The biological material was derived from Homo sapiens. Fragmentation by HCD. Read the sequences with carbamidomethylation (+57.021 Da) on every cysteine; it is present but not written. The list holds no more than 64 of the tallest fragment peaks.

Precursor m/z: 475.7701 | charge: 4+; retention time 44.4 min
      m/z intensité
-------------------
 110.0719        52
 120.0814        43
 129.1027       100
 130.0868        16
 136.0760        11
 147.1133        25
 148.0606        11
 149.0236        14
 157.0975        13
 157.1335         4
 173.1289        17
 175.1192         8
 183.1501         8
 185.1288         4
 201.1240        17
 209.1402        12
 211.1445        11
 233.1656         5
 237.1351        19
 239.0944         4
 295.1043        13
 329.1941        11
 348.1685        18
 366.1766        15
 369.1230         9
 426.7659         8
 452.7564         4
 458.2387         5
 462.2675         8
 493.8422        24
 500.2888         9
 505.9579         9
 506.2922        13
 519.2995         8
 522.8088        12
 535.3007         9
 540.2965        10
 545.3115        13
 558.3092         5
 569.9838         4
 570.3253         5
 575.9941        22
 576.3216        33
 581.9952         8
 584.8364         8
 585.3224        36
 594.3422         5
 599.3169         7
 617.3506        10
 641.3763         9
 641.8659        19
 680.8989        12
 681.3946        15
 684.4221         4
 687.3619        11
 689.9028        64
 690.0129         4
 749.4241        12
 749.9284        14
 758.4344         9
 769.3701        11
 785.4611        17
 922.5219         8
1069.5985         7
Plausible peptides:
* GVEVHPLVFHTNRGPIK, firm
Modifications: none; Error: +1.8 ppm; Backbone bonds with an ion: 10 of 16; Organism: Homo sapiens; Measured neutral mass: 1899.051 Da
Fragment assignments: imm(H) at 110.07; imm(F) at 120.08; a2 at 129.10; y1-NH3 at 130.09; y1 at 147.11; b2 at 157.10; PL-CO internal at 183.15; VH-CO internal at 209.14; PL internal at 211.14; VH internal at 237.14; EVH-H2O internal at 348.17; EVH internal at 366.18; y8-H2O^2+ at 452.76; y13^3+ at 505.96; y13^3+ isotope at 506.29; y9^2+ at 535.30; b10^2+ at 558.31; y10-NH3^2+ at 576.32; y15^3+ at 582.00; y10^2+ at 584.84; b16^3+ at 585.32; PLVFH internal at 594.34; y11^2+ at 641.38; y12-H2O^2+ at 680.90; y12-NH3^2+ at 681.39; y6 at 684.42; y12^2+ at 689.90; y13-H2O^2+ at 749.42; y13-H2O^2+ isotope at 749.93; y13^2+ at 758.43; y7 at 785.46; y8 at 922.52; y9 at 1069.60